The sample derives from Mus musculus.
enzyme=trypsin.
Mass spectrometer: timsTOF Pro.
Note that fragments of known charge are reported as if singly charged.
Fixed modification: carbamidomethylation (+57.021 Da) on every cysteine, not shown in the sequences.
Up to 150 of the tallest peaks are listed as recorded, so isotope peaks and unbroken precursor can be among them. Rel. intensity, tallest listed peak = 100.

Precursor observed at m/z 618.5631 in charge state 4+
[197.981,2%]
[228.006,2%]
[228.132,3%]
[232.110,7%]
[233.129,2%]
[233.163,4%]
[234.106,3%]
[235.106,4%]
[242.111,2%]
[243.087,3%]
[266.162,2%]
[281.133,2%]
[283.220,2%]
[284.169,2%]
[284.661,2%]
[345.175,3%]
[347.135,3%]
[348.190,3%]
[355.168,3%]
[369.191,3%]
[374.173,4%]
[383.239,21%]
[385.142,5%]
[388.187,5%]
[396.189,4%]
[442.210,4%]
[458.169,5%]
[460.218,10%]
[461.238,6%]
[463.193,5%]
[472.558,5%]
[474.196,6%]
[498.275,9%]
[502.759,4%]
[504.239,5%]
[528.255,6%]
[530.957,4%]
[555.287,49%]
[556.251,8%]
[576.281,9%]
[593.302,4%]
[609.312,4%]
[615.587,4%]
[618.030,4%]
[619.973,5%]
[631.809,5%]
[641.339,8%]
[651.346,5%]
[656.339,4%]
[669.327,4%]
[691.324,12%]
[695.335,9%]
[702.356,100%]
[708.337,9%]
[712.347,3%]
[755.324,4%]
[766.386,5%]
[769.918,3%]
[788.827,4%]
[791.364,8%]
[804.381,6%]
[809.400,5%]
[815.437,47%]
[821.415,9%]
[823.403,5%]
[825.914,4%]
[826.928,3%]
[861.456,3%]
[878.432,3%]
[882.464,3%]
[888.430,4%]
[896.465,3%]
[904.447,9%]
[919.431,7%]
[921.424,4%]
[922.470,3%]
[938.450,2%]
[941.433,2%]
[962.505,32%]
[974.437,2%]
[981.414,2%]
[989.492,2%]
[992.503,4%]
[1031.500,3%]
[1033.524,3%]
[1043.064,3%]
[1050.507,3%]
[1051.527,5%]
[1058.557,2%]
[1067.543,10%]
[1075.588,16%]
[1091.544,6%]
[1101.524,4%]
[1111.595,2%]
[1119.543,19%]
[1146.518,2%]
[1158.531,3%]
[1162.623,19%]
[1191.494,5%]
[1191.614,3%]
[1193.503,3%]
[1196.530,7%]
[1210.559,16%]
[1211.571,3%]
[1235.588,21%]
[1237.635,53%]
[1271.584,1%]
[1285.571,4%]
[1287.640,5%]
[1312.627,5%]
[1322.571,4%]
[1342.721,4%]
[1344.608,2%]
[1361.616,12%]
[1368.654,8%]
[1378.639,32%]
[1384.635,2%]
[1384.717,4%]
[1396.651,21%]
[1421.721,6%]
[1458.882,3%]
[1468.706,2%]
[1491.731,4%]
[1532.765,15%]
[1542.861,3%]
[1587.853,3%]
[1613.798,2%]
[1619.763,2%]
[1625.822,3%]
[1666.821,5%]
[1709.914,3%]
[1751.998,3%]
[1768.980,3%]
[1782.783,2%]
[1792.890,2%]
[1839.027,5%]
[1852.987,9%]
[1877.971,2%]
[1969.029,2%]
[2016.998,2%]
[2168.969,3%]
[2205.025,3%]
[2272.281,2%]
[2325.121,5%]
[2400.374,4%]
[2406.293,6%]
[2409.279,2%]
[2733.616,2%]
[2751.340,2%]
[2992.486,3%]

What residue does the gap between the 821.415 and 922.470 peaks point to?
A residue mass of 101.048, that of threonine (T), matches the observed gap of 101.055.

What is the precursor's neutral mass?
2470.223 Da. Working: subtract the proton mass 1.00728 from the m/z, then multiply by 4.

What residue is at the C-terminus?
K (lysine).

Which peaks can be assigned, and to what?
{"284.17": "y2+", "383.24": "y3+", "555.29": "y5+", "702.36": "y6+", "815.44": "y7+", "962.51": "y8+", "1075.59": "y9+", "1162.62": "y10+", "1421.72": "y12+", "825.91": "y14++", "882.46": "y15++", "228.13": "b2+", "593.30": "b5+", "708.34": "b6+", "821.42": "b7+", "922.47": "b8+", "1050.51": "b9+", "1210.56": "b10+", "1396.65": "b12+", "2325.12": "b20+", "266.16": "y2-H2O+", "1058.56": "y9-NH3+", "1532.77": "y13-NH3+", "766.39": "y13-H2O++", "576.28": "b5-NH3+", "804.38": "b7-NH3+", "904.45": "b8-H2O+", "1378.64": "b12-H2O+", "1491.73": "b13-H2O+", "1368.65": "a12+", "347.14": "internal-CVS", "348.19": "internal-SLF", "460.22": "internal-CVSL", "1211.57": "b10+ M+1"}

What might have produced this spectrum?
LNDLHDLTQCVSLFLFGDVHK (99%)

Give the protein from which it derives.
Protein MCM10 homolog (Mcm10, Q0VBD2), residues 336 to 356.

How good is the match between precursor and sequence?
The calculated m/z comes out at 618.5651, for an error of -3.3 ppm.